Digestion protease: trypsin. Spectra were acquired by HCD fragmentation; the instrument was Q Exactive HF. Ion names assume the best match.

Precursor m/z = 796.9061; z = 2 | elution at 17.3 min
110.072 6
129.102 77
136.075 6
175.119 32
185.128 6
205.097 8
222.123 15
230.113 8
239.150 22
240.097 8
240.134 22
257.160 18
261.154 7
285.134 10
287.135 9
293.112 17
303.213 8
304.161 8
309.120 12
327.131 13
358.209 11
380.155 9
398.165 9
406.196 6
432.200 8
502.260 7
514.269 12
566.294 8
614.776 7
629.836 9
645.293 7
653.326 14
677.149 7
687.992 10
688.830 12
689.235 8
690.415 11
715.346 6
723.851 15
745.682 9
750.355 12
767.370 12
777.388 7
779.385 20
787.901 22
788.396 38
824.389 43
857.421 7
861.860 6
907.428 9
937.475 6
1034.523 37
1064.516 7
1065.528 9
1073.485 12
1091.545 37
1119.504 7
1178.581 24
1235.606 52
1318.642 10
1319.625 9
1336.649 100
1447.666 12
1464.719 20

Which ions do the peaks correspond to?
[(175.119, "y1 +R"), (304.161, "y2 +E"), (566.294, "y4 +YV"), (653.326, "y5 +S"), (767.370, "y6 +N"), (824.389, "y7 +G"), (937.475, "y8 +L"), (1034.523, "y9 +P"), (1091.545, "y10 +G"), (1178.581, "y11 +S"), (1235.606, "y12 +G"), (1336.649, "y13 +T"), (1464.719, "y14 +Q"), (257.160, "b2 +KQ"), (358.209, "b3 +T"), (502.260, "b5 +GS"), (514.269, "b11++"), (287.135, "y2-NH3"), (1318.642, "y13-H2O"), (1319.625, "y13-NH3"), (1447.666, "y14-NH3"), (723.851, "y14-H2O++"), (239.150, "b2-H2O"), (240.134, "b2-NH3"), (787.901, "prec-H2O++"), (788.396, "prec-NH3++"), (230.113, "internal-QT"), (136.075, "imm. Y")]

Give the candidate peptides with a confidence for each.
KQTGSGPLGNSYVER
Estimated probability: 99%
Alternatives: nothing close